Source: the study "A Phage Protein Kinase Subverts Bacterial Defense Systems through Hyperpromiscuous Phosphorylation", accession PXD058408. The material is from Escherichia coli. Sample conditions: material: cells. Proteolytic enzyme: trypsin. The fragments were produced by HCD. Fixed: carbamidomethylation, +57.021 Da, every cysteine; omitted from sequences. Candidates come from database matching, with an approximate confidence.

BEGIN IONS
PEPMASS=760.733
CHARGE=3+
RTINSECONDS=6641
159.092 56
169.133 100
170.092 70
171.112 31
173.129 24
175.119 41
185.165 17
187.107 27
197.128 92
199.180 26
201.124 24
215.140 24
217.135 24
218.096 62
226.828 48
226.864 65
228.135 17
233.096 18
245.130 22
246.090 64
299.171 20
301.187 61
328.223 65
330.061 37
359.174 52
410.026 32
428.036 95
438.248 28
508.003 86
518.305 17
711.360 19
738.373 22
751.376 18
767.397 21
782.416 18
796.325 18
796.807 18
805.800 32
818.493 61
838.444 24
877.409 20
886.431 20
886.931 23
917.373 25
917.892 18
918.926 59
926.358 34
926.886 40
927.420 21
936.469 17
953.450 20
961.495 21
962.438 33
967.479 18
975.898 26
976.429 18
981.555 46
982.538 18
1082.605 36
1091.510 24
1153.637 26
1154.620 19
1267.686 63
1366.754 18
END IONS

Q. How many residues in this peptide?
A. Residues: 21.

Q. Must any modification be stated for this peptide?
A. Negative.

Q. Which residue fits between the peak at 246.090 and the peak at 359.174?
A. A difference of 113.084 is observed; it matches leucine or isoleucine (L/I), residue mass 113.084.

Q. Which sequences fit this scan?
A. NMLANLEQVNATYGPLLHPGK
ID confidence: near certain

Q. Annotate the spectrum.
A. 301.187: y3 | 438.248: y4 | 818.493: y8 | 981.555: y9 | 1082.605: y10 | 1153.637: y11 | 1267.686: y12 | 1366.754: y13 | 246.090: b2 | 359.174: b3 | 187.107: y2-NH3 | 218.096: a2 | 299.171: LAN internal

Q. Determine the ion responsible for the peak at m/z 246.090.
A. The ion b2 accounts for m/z 246.090: the first 2 residues (NM), charge 1+.